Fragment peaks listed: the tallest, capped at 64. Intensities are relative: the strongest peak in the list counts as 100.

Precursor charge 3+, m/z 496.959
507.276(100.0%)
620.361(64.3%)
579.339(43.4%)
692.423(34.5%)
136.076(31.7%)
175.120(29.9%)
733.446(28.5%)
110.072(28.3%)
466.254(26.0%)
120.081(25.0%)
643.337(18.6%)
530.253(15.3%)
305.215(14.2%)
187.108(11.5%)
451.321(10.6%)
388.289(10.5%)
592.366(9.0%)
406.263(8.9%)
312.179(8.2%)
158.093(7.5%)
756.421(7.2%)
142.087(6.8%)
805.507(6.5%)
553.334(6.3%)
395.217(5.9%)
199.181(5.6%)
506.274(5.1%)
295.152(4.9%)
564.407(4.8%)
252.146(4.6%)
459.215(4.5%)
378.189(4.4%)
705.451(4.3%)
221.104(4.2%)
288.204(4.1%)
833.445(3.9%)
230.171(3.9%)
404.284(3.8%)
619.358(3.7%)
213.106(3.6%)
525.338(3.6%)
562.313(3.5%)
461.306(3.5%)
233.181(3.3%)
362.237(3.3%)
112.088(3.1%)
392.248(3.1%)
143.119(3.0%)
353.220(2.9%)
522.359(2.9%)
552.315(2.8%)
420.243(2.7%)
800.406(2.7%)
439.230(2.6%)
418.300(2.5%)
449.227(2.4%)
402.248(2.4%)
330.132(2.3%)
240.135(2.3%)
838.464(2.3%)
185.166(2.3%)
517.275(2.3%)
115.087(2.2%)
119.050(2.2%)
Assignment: (tmtpro)-SDIIILAM(ox)HR
Probability correct: 99%
Calculated mass: 1487.8455 Da
Intensity explained: 68%
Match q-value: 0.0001
Organism: Mus musculus
Observed mass: 1487.855 Da
Peak assignments:
175.120 → y1
312.179 → y2
459.215 → y3
530.253 → y4
643.337 → y5
756.421 → y6
392.248 → b1
507.276 → b2
620.361 → b3
733.446 → b4
158.093 → y1-NH3
295.152 → y2-NH3
395.217 → y3-CH4SO
466.254 → y4-CH4SO
579.339 → y5-CH4SO
692.423 → y6-CH4SO
805.507 → y7-CH4SO
592.366 → a3
705.451 → a4
110.072 → imm(H)
112.088 → imm(R-NH3)
305.215 → whole tag

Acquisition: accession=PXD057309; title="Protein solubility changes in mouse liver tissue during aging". Taxon: Mus musculus. Sample conditions: run type: fraction series; material: liver; fraction: 48. Enzyme: trypsin. Data were collected with HCD fragmentation on Orbitrap Exploris 480.